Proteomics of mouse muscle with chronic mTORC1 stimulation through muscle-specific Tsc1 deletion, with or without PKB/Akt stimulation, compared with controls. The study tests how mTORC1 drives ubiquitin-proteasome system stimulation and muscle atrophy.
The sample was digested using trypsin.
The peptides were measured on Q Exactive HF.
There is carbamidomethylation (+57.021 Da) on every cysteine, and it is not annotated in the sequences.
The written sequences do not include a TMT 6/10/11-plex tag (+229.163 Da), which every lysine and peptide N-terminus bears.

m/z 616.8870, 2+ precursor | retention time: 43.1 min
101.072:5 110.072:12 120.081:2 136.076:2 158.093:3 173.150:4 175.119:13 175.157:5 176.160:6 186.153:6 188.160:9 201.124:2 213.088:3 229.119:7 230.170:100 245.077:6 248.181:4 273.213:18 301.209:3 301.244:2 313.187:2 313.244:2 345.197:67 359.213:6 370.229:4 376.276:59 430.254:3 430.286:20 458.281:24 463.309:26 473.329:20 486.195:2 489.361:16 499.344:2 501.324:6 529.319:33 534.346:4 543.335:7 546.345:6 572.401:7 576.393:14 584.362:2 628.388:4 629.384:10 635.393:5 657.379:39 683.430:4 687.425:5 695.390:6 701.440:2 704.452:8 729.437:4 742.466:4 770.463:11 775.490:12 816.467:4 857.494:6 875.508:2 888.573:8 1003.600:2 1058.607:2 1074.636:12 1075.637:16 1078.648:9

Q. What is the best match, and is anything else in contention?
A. DIAQLSK (0.99)

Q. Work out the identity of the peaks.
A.
y1+	376.276
y2+	463.309
y3+	576.393
y4+	704.452
y5+	775.490
y6+	888.573
b1+	345.197
b2+	458.281
b3+	529.319
b4+	657.379
b5+	770.463
b6+	857.494
y4-NH3+	687.425
a2+	430.286
a3+	501.324
a4+	629.384
a5+	742.466
internal-LS	201.124
internal-IAQ	313.187
Q immonium	101.072
intact tag	230.170

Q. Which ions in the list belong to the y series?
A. y1, y2, y3, y4, y5 and y6.

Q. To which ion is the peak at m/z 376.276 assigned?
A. m/z 376.276: y1+, the last residue (K), charge 1+.